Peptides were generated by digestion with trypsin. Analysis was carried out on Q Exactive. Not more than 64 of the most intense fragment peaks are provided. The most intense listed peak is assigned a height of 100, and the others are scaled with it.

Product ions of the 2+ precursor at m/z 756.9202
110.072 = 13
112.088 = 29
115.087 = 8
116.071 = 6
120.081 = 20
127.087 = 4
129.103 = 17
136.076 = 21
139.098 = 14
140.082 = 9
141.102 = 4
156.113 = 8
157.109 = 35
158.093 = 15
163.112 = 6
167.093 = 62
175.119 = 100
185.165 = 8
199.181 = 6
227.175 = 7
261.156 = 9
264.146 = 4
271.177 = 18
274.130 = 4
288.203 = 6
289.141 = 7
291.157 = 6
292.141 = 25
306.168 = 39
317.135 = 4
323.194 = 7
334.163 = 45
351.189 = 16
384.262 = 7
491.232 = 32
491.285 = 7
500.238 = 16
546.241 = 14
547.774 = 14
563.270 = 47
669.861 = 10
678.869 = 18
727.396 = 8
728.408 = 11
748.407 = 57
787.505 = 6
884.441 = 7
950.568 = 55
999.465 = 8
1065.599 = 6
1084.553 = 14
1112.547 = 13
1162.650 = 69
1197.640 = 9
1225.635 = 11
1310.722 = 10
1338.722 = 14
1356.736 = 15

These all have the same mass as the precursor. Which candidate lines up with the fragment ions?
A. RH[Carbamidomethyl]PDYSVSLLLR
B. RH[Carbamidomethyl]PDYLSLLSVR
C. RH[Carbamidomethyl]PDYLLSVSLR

Choice A (RH[Carbamidomethyl]PDYSVSLLLR). Count of matched b and y ions: 16 for A, 11 for B and 13 for C.

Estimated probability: 0.90
What each peak is:
175.119 → y(1)
288.203 → y(2)
787.505 → y(7)
950.568 → y(8)
1065.599 → y(9)
1162.650 → y(10)
1356.736 → y(11)
678.869 → y(11)++
351.189 → b(2)
563.270 → b(4)
999.465 → b(8)
500.238 → b(8)++
1112.547 → b(9)
1225.635 → b(10)
1338.722 → b(11)
669.861 → b(11)++
157.109 → y(1)-H2O
158.093 → y(1)-NH3
271.177 → y(2)-NH3
384.262 → y(3)-NH3
334.163 → b(2)-NH3
546.241 → b(4)-NH3
491.232 → b(8)-H2O++
547.774 → b(9)-H2O++
323.194 → a(2)
1084.553 → a(9)
1197.640 → a(10)
1310.722 → a(11)
748.407 → prec-NH3++
199.181 → int(LL-CO)
227.175 → int(LL)
264.146 → int(H[Carbamidomethyl]P-CO)
292.141 → int(H[Carbamidomethyl]P)
110.072 → imm. H
112.088 → imm. R-NH3
136.076 → imm. Y